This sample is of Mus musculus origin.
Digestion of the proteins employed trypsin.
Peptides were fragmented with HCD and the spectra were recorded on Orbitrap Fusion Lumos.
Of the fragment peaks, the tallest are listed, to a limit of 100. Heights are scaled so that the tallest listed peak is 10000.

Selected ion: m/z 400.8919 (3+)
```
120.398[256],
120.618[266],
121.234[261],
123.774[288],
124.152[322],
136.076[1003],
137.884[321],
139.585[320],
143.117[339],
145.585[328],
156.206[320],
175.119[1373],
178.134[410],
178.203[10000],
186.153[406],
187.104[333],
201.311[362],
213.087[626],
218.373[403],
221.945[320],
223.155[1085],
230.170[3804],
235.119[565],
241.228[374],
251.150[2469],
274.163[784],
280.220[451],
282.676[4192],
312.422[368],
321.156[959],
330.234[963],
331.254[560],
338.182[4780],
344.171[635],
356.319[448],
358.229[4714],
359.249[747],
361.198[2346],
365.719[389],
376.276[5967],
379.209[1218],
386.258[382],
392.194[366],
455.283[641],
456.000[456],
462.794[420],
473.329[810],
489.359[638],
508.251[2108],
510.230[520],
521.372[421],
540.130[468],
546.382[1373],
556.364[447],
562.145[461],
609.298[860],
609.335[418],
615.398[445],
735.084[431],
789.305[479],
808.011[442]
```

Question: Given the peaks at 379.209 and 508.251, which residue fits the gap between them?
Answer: Between the peaks lies a gap of 129.042, matching glutamate (E), for which the residue mass is 129.043.

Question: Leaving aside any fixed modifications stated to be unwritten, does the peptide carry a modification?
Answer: Yes. Modification entry: oxidation on M5 and a TMT 6/10/11-plex tag on K8.

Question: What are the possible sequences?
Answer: HLQEM[Oxidation]GLK[TMT6plex] [99%]

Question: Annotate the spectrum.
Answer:
376.276: y1
489.359: y2
546.382: y3
251.150: b2
379.209: b3
508.251: b4
359.249: y1-NH3
361.198: b3-H2O
223.155: a2
230.170: intact tag

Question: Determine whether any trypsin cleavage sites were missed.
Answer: Missed cleavages: none.

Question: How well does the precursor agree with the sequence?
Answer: The theoretical value, m/z 400.8918, yields a relative error of +0.3 ppm.

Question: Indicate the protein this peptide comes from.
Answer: Alanine--glyoxylate aminotransferase (Agxt, O35423), residues 323 to 330.